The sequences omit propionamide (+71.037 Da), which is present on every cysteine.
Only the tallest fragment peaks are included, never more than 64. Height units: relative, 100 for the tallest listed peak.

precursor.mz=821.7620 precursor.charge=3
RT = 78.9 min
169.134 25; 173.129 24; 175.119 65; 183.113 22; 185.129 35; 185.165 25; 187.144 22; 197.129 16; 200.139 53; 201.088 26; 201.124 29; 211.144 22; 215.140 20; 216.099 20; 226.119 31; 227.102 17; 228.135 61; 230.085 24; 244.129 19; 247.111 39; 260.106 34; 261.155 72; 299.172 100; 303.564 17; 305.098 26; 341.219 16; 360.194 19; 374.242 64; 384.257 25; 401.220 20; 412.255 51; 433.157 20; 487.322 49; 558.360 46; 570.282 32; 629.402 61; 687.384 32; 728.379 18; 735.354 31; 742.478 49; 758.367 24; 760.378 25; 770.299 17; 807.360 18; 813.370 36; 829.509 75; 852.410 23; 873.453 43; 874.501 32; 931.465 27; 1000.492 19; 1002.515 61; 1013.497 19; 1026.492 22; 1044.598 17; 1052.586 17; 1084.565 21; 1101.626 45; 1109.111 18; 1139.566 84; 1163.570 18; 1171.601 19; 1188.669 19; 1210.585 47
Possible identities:
1. ALNLFQGSVEDTSGSQSLAALLNK (prob. 0.99)
Modifications: none | Formula: C106H175N29O38 | Theoretical neutral mass: 2462.2653 Da | Share of listed intensity explained: 38% | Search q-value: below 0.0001 | Source protein: DNA mismatch repair protein Msh2 (MSH2, Q3MHE4) | Organism: Bos taurus
Fragment matches: 185.13 b2, 244.13 y2-NH3, 261.16 y2, 299.17 b3, 341.22 int LNL, 374.24 y3, 384.26 a4, 412.26 b4, 433.16 int EDTS, 487.32 y4, 558.36 y5, 629.40 y6, 687.38 b6, 742.48 y7, 829.51 y8, 1044.60 y10, 1101.63 y11, 1188.67 y12

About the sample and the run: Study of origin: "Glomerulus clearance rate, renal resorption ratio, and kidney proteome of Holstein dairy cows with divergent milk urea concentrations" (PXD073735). The sample analysed here came from Bos taurus. Recorded for this sample: strain: German Holstein; material: kidney cortex and medulla; medium: total mixed ration, 15% crude protein. Protein digestion was performed with trypsin. Measurements were performed with Q Exactive HF as the instrument.